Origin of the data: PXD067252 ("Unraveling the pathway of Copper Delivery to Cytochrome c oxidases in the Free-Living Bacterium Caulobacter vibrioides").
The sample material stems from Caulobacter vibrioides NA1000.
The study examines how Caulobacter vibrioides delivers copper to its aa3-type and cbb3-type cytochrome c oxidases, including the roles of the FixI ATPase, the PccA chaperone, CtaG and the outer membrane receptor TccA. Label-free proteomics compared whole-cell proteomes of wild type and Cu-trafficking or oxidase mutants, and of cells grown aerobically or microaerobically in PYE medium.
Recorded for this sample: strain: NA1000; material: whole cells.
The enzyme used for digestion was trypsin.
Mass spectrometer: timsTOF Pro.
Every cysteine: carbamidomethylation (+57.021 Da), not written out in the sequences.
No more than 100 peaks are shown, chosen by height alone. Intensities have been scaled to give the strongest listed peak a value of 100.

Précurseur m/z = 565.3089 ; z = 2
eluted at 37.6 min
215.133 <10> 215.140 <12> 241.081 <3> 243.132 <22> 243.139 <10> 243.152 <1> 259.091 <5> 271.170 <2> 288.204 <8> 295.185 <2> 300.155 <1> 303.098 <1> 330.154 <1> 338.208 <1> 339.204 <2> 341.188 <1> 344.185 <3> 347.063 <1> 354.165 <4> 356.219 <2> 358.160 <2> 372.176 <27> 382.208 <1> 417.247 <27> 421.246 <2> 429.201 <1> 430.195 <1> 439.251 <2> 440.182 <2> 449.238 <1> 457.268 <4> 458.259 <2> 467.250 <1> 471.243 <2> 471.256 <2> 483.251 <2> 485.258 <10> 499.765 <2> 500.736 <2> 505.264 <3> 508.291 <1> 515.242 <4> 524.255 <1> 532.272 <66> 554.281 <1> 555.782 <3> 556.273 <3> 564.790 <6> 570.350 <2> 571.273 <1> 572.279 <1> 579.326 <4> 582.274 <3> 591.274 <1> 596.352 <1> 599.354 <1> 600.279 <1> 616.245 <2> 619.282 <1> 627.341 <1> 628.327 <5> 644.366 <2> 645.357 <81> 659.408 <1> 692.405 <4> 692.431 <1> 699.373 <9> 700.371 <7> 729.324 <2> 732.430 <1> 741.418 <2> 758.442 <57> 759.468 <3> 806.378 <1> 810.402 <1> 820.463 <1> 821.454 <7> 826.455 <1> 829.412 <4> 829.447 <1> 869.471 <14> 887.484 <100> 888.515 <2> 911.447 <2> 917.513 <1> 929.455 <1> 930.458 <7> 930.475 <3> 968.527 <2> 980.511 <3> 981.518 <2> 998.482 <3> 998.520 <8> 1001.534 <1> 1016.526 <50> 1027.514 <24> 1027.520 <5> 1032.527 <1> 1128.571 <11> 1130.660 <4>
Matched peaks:
y2 +LR	288.204
y3 +E	417.247
y4 +D	532.272
y5 +I	645.357
y6 +L	758.442
y7 +E	887.484
y8 +E	1016.526
b2 +IE	243.132
b3 +E	372.176
b4 +L	485.258
y4-NH3	515.242
y5-H2O	627.341
y5-NH3	628.327
y6-NH3	741.418
y7-H2O	869.471
y8-H2O	998.520
y8-H2O++	499.765
b3-H2O	354.165
b4-H2O	467.250
a2	215.140
a3	344.185
a4	457.268
int(EE-H2O)	241.081
int(EE)	259.091
int(ELI-H2O)	338.208
int(ELI)	356.219
int(IDE)	358.160
int(ELID)	471.243
Proposed peptides: {"IEELIDELR": 0.99}
PTMs: none
Calculated monoisotopic mass: 1128.6027 Da
Explained intensity: 72%
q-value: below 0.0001
Protein: Phosphate import ATP-binding protein PstB (pstB, B8GYG4)
Taxon: Caulobacter vibrioides
Measured neutral mass: 1128.603 Da
Residues whose order the peaks leave open: L8-R9